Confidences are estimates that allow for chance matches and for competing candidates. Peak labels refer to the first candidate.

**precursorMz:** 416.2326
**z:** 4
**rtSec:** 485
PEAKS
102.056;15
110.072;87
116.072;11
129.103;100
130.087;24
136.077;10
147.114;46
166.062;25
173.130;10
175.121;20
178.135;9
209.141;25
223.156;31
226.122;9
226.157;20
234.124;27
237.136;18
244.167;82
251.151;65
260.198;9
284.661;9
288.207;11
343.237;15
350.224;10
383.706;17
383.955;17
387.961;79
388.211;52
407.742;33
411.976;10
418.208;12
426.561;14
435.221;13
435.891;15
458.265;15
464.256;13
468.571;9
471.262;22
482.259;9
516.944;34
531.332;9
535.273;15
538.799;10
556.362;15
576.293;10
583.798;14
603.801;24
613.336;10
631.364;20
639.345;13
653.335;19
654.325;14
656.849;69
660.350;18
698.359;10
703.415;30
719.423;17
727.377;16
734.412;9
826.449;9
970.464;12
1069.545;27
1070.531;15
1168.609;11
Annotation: y1 = 147.114; y2 = 244.167; y3 = 343.237; y4 = 458.265; y10^2 = 613.336; y11^2 = 656.849; y12^3 = 471.262; y13^3 = 516.944; y13^4 = 387.961; b2 = 251.151; b3 = 350.224; b9^2 = 538.799; b11^2 = 660.350; y1-H2O = 129.103; y1-NH3 = 130.087; y2-H2O = 226.157; y5-H2O^2 = 284.661; y7-NH3 = 826.449; a2 = 223.156; prec-NH3^4 = 411.976; immonium E = 102.056; immonium H = 110.072; y13^4 iso1 = 388.211
Peptide call: LHVSERPEKQDVPK (high, 99%)
Molecular formula: C72H120N22O23 | Calculated mass: 1660.8897 Da | Precursor mass error: +7.0 ppm | Intensity explained: 57% | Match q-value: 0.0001 | Source protein: Maebl (DEACI_1944, A0A8S0WQ07)

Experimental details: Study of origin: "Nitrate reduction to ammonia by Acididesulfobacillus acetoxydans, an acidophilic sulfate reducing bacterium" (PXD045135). Origin (species): Acididesulfobacillus acetoxydans. Conditions of this sample: strain: DSM 29876; material: cells; medium: anoxic basal medium with glycerol and yeast extract; time: mid-exponential phase; treatment: sulfate as electron acceptor (20 mM sulfate). Enzymatic digestion was performed using trypsin. Instrument: Orbitrap Exploris 480 (fragmentation by HCD).